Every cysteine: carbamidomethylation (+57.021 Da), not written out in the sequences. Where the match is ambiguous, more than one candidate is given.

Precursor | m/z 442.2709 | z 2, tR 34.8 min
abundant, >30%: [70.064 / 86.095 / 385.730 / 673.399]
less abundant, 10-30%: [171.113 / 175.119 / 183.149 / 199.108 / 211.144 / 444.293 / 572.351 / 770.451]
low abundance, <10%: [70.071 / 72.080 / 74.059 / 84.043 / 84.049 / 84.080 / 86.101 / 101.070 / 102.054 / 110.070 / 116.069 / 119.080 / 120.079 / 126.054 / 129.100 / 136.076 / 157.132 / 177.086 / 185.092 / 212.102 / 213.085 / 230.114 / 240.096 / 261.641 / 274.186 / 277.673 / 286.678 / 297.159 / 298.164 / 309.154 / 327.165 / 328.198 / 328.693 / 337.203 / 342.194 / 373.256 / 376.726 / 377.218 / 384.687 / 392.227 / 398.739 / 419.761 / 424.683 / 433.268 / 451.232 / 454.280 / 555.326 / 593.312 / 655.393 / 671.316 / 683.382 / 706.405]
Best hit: LPTQAVVR, 0.99
PTMs: none
Matched intensity: 82%
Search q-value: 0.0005
Neutral mass: 882.527 Da
Residues whose order the peaks leave open: none
Fragment annotation: 175.12: y(1) | 274.19: y(2) | 373.26: y(3) | 444.29: y(4) | 572.35: y(5) | 286.68: y(5)^2 | 673.40: y(6) | 337.20: y(6)^2 | 770.45: y(7) | 385.73: y(7)^2 | 211.14: b(2) | 555.33: y(5)-17 | 655.39: y(6)-18 | 328.20: y(6)-18^2 | 328.69: y(6)-17^2 | 376.73: y(7)-18^2 | 377.22: y(7)-17^2 | 183.15: a(2) | 433.27: parent-18^2 | 171.11: internal AV | 199.11: internal PT | 212.10: internal TQ-18 | 230.11: internal TQ | 309.15: internal PTQ-18 | 327.17: internal PTQ | 70.06: imm P | 72.08: imm V | 74.06: imm T | 84.04: imm Q-17 | 86.10: imm L/I | 101.07: imm Q

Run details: The sample under study is from Methylocystis hydrogenophila. The study tests whether the type IIa methanotroph Methylocystis sp. strain SC2 can use hydrogen together with methane to raise biomass and protein yield. Cultures were grown at different CH4/O2 ratios with or without added H2, and their proteomes were compared by label-free proteomics. Experimental condition: strain: SC2; material: cells. Protease: trypsin. Acquired on Q Exactive.